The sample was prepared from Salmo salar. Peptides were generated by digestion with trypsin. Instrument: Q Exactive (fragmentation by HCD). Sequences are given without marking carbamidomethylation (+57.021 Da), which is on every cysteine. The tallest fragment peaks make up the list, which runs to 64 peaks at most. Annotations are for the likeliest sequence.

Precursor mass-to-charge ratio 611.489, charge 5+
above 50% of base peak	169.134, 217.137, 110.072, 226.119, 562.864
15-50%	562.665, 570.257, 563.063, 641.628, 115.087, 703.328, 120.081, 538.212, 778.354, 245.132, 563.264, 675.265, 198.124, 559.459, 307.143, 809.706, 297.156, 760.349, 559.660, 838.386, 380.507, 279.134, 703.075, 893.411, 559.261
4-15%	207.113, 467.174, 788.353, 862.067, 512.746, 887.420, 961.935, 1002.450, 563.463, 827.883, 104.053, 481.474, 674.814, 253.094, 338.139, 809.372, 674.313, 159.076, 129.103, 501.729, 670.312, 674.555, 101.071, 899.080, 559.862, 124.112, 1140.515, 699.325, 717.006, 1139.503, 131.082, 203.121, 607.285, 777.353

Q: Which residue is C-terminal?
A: Residue: lysine (K).

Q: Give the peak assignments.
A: {"a2": 217.137, "Imm-H": 110.072, "internal PQ": 226.119, "y24(5+) 13C": 562.864, "y24(5+)": 562.665, "y9(2+)": 570.257, "y24(5+) 13C2": 563.063, "y16(3+)": 641.628, "Imm-F": 120.081, "y4": 538.212, "y13(2+)": 778.354, "b2": 245.132, "y24(5+) 13C3": 563.264, "y5": 675.265, "internal PQ-28": 198.124, "y2": 307.143, "y20(3+) 13C": 809.706, "internal PQA": 297.156, "y19(3+)": 760.349, "y21(3+)": 838.386, "y9(3+)": 380.507, "y15(2+)": 893.411, "y3": 467.174, "y6": 788.353, "y22(3+)": 862.067, "y7": 887.420, "y16(2+)": 961.935, "y8": 1002.450, "y14(2+)": 827.883, "Imm-M": 104.053, "internal HD": 253.094, "y5(2+)": 338.139, "y20(3+)": 809.372, "internal AS": 159.076, "y1-18": 129.103, "y8(2+)": 501.729, "y11(2+)": 670.312, "Imm-Q": 101.071, "y9 13C": 1140.515, "y9": 1139.503, "internal AS-28": 131.082}

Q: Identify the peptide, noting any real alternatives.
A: IMPQASFDQLHMVSETVHDVLHACCK 99%